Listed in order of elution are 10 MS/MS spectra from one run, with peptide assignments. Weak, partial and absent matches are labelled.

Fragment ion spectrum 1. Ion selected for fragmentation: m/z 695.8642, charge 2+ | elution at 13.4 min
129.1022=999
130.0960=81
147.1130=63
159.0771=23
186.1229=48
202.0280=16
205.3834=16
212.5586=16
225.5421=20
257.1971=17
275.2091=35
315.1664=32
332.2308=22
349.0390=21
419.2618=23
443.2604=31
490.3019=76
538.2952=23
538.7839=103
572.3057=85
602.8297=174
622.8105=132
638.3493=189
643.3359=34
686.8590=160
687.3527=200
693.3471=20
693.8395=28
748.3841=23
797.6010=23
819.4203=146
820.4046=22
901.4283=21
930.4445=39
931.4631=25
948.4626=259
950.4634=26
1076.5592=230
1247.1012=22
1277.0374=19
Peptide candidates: {"DAKKEAEEASGKK": "fair, 75%", "another sequence or form": "speculative, 25%"}
Precursor neutral mass: 1389.714 Da
Peak assignments: 129.1022 -> y1-H2O; 147.1130 -> y1; 159.0771 -> a2; 186.1229 -> int GK; 257.1971 -> y2-H2O; 275.2091 -> y2; 315.1664 -> b3; 332.2308 -> y3; 419.2618 -> y4; 443.2604 -> b4; 490.3019 -> y5; 538.7839 -> y10²⁺; 572.3057 -> b5; 602.8297 -> y11²⁺; 622.8105 -> b12²⁺; 638.3493 -> y12²⁺; 643.3359 -> b6; 686.8590 -> prec-H2O²⁺; 687.3527 -> prec-NH3²⁺; 748.3841 -> y7; 819.4203 -> y8; 901.4283 -> b8; 930.4445 -> y9-H2O; 948.4626 -> y9; 1076.5592 -> y10

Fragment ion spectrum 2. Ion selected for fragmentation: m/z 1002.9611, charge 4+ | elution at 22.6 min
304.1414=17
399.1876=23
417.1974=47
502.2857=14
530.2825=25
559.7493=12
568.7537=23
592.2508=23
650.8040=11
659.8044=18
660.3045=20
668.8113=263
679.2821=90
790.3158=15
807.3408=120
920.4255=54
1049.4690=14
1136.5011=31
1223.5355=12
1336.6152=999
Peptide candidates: {"FGM(ox)GQTPEINLAGHC(cam)DPRNNGC(cam)ARLSSEIQSC(cam)QER selected as M+3": "speculative, 35%", "FGM(ox)GQTPEINLAGHC(cam)DPRNN(deam)GC(cam)ARLSSEIQSC(cam)QER selected as M+2": "speculative, 10%", "another sequence or form": "tentative, 55%"}
Precursor neutral mass: 4007.815 Da (M+3 peak)
Peak assignments (top candidate): 417.1974 -> int LSSE; 559.7493 -> y9-H2O²⁺; 568.7537 -> y9²⁺; 592.2508 -> y4; 659.8044 -> y11-H2O²⁺; 660.3045 -> y11-NH3²⁺; 668.8113 -> y11²⁺; 679.2821 -> y5; 790.3158 -> y6-NH3; 807.3408 -> y6; 920.4255 -> y7; 1049.4690 -> y8; 1136.5011 -> y9; 1223.5355 -> y10; 1336.6152 -> y11

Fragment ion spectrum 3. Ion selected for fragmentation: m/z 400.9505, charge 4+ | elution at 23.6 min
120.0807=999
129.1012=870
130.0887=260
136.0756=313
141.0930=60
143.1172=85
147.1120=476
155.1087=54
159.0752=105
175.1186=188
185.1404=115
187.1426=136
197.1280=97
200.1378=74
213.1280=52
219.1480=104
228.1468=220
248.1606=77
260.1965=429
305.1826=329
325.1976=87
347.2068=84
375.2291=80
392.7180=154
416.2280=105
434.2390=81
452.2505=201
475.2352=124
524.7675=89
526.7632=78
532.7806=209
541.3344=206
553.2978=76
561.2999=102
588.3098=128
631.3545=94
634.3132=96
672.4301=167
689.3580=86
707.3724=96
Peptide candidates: {"KAFSN(deam)GC(cam)KGPTFGTK": "good, 90%"}
PTMs: deamidation on N5 and carbamidomethylation on C7 | Error: +0.9 ppm | Intensity explained: 54% | Precursor neutral mass: 1599.773 Da
Peak assignments: 120.0807 -> immonium F; 129.1012 -> y1-H2O; 130.0887 -> y1-NH3; 147.1120 -> y1; 159.0752 -> int GT; 200.1378 -> b2; 248.1606 -> y2; 305.1826 -> y3; 347.2068 -> b3; 416.2280 -> b4-H2O; 434.2390 -> b4; 452.2505 -> y4; 526.7632 -> y10²⁺; 553.2978 -> y5; 689.3580 -> y7-H2O; 707.3724 -> y7

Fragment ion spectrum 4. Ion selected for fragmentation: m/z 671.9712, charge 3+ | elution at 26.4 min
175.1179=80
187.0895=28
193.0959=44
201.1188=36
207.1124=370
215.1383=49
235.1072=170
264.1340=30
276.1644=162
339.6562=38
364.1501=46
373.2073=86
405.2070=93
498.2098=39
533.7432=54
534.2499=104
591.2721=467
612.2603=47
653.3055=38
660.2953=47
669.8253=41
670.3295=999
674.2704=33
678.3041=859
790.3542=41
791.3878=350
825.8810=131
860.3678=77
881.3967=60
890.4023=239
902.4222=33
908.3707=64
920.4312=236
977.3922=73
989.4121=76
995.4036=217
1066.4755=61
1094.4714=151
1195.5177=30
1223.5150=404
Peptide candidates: {"AYEADRSDSVEISGEETR": "firm, 99%"}
PTMs: none | Error: -0.3 ppm | Intensity explained: 74% | Precursor neutral mass: 2012.892 Da
Peak assignments: 175.1179 -> y1; 207.1124 -> a2; 235.1072 -> b2; 276.1644 -> y2; 339.6562 -> y6²⁺; 364.1501 -> b3; 405.2070 -> y3; 498.2098 -> b9²⁺; 534.2499 -> y4; 591.2721 -> y5; 612.2603 -> b11²⁺; 660.2953 -> y6-H2O; 678.3041 -> y6; 790.3542 -> y14²⁺; 791.3878 -> y7; 825.8810 -> y15²⁺; 881.3967 -> y16-H2O²⁺; 890.4023 -> y16²⁺; 902.4222 -> y8-H2O; 908.3707 -> b8; 920.4312 -> y8; 977.3922 -> b9-H2O; 995.4036 -> b9; 1066.4755 -> a10; 1094.4714 -> b10; 1195.5177 -> a11; 1223.5150 -> b11

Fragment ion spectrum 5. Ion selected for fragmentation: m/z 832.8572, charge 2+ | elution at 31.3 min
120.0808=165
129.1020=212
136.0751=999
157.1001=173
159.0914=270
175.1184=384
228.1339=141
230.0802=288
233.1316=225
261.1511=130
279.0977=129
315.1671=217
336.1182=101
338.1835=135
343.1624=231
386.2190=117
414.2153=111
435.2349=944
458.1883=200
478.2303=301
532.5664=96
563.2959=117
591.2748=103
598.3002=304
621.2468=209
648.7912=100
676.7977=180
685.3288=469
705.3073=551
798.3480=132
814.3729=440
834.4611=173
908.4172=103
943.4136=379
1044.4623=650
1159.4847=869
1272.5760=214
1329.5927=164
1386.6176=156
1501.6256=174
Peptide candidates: {"YN(deam)GGLDTEESYPYR": "firm, 98%"}
PTMs: deamidation on N2 | Error: -0.2 ppm | Intensity explained: 63% | Precursor neutral mass: 1663.700 Da
Peak assignments: 136.0751 -> immonium Y; 175.1184 -> y1; 228.1339 -> int GGL; 279.0977 -> b2; 336.1182 -> b3; 338.1835 -> y2; 343.1624 -> int N(deam)GGL; 435.2349 -> y3; 598.3002 -> y4; 621.2468 -> b6; 685.3288 -> y5; 814.3729 -> y6; 943.4136 -> y7; 1044.4623 -> y8; 1159.4847 -> y9; 1272.5760 -> y10; 1329.5927 -> y11; 1386.6176 -> y12

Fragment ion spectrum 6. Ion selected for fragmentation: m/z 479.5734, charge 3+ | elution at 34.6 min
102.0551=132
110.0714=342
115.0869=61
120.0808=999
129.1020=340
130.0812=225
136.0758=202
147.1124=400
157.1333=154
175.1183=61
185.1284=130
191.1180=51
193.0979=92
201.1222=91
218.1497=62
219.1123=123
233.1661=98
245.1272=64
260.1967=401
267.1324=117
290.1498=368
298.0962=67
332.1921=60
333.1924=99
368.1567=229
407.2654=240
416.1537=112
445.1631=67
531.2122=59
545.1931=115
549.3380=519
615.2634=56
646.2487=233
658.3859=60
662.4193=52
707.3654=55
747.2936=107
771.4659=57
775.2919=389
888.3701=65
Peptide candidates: {"TEHYDELAAFLK": "firm, 99%"}
PTMs: none | Error: +0.0 ppm | Intensity explained: 79% | Precursor neutral mass: 1435.698 Da
Peak assignments: 102.0551 -> immonium E; 110.0714 -> immonium H; 120.0808 -> immonium F; 129.1020 -> y1-H2O; 136.0758 -> immonium Y; 147.1124 -> y1; 157.1333 -> int LA-CO; 185.1284 -> int LA; 191.1180 -> int AF-CO; 219.1123 -> int AF; 260.1967 -> y2; 290.1498 -> int AAF; 368.1567 -> b3; 407.2654 -> y3; 416.1537 -> int HYD; 531.2122 -> b4; 549.3380 -> y5; 646.2487 -> b5; 662.4193 -> y6; 747.2936 -> a6; 775.2919 -> b6; 888.3701 -> b7

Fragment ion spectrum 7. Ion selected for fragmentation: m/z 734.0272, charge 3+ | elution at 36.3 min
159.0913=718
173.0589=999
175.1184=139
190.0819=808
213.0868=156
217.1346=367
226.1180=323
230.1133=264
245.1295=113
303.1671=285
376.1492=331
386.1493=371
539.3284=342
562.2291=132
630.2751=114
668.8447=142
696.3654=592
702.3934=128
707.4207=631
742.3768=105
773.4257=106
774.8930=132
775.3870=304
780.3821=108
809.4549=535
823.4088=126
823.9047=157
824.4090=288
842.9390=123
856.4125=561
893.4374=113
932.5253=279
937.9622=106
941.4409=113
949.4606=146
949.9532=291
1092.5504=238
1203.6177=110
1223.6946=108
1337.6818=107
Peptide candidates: {"KVHLSAAPQC(cam)PFPDYWLGN": "good, 90%"}
PTMs: carbamidomethylation on C10 | Error: +1.2 ppm | Intensity explained: 63% | Precursor neutral mass: 2199.060 Da
Peak assignments: 159.0913 -> immonium W; 173.0589 -> y2-NH3; 190.0819 -> y2; 213.0868 -> int PD; 217.1346 -> int PF-CO; 226.1180 -> int PQ; 230.1133 -> int SAA; 245.1295 -> int PF; 303.1671 -> y3; 376.1492 -> int PDY; 386.1493 -> int PQC(cam); 562.2291 -> int PDYW; 668.8447 -> b12²⁺; 707.4207 -> b7; 774.8930 -> b14²⁺; 856.4125 -> b15²⁺; 932.5253 -> b9; 949.4606 -> b16²⁺; 1092.5504 -> b10

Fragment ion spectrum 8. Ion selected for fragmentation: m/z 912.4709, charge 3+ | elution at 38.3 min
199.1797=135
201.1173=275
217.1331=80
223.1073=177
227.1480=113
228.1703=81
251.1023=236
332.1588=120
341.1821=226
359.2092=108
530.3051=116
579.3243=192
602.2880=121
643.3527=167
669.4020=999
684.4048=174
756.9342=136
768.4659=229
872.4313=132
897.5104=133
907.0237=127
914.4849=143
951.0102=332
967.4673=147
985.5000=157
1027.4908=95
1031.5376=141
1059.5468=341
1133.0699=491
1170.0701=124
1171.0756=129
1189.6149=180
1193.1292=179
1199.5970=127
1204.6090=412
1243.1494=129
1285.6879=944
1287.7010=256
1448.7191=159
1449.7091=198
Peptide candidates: {"YSVDDDDITVVKVPGSFEVPVVAQR selected as M+1": "good, 90%"}
PTMs: none | Intensity explained: 44% | Precursor neutral mass: 2734.391 Da (M+1 peak)
Peak assignments: 223.1073 -> a2; 228.1703 -> int VK; 251.1023 -> b2; 332.1588 -> b3-H2O; 341.1821 -> int VPGS; 643.3527 -> y12²⁺; 669.4020 -> y6; 756.9342 -> y14²⁺; 768.4659 -> y7; 897.5104 -> y8; 1193.1292 -> y22²⁺; 1285.6879 -> y12; 1449.7091 -> b13

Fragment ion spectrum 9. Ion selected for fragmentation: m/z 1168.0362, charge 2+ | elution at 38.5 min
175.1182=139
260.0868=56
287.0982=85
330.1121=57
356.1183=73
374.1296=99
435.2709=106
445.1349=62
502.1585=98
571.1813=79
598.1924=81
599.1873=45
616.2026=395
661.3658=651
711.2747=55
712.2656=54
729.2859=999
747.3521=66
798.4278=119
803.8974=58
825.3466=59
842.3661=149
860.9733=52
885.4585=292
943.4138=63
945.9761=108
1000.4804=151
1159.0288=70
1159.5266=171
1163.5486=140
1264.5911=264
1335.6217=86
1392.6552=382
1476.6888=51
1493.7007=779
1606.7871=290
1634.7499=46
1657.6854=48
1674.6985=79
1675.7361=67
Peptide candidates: {"C(pyrocam)VSDGNLITGATYDSHPEFIR": "fair, 70%", "another sequence or form": "speculative, 30%"}
Precursor neutral mass: 2334.058 Da
Peak assignments: 175.1182 -> y1; 260.0868 -> int SDG; 287.0982 -> int DGN; 330.1121 -> b3; 374.1296 -> int SDGN; 435.2709 -> y3; 445.1349 -> b4; 502.1585 -> b5; 598.1924 -> b6-H2O; 616.2026 -> b6; 661.3658 -> y5; 711.2747 -> b7-H2O; 712.2656 -> b7-NH3; 729.2859 -> b7; 747.3521 -> y13²⁺; 798.4278 -> y6; 803.8974 -> y14²⁺; 825.3466 -> b8-NH3; 842.3661 -> b8; 885.4585 -> y7; 943.4138 -> b9; 945.9761 -> y17²⁺; 1000.4804 -> y8; 1159.0288 -> prec-H2O²⁺; 1159.5266 -> prec-NH3²⁺; 1163.5486 -> y9; 1264.5911 -> y10; 1335.6217 -> y11; 1392.6552 -> y12; 1476.6888 -> y13-NH3; 1493.7007 -> y13; 1606.7871 -> y14; 1657.6854 -> b16-NH3; 1674.6985 -> b16

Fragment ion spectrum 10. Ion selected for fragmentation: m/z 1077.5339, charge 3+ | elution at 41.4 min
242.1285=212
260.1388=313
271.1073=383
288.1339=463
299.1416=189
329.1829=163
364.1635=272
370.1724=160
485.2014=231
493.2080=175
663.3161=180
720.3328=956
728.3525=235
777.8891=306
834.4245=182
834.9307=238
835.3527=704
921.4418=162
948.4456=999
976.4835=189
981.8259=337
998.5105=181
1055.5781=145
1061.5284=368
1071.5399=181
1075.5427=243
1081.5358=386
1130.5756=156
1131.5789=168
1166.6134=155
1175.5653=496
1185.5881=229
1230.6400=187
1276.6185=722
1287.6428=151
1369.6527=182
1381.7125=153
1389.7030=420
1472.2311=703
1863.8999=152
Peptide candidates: {"WTPSNADQAAGRLPGYGVITNIIN(deam)GGLEC(cam)GK": "good, 90%"}
PTMs: deamidation on N24 and carbamidomethylation on C29 | Error: -0.8 ppm | Intensity explained: 67% | Precursor neutral mass: 3229.580 Da
Peak assignments: 260.1388 -> a2; 288.1339 -> b2; 329.1829 -> int ITN; 364.1635 -> y3; 370.1724 -> int PSNA; 485.2014 -> int PSNAD; 493.2080 -> y4; 663.3161 -> y6; 720.3328 -> y7; 835.3527 -> y8; 921.4418 -> b18²⁺; 948.4456 -> y9; 981.8259 -> y29³⁺; 1061.5284 -> y10; 1071.5399 -> prec-H2O³⁺; 1130.5756 -> y22²⁺; 1175.5653 -> y11; 1276.6185 -> y12; 1287.6428 -> y25²⁺; 1389.7030 -> y13; 1472.2311 -> y29²⁺

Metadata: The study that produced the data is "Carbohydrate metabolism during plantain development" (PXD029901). Derived from Musa AAB Group. Lyophilized fruit pulp; phenol extraction with ammonium acetate precipitation; 20 µg protein trypsin digested, C18 spin column cleanup; Ultimate 3000 UPLC with Q Exactive Orbitrap; label-free quantification in Progenesis with Mascot search. Sample conditions: material: fruit pulp; extract: phenol extraction, ammonium acetate precipitation, tryptic digest. Enzymatic digestion was performed using trypsin. The mass spectrometer was Q Exactive.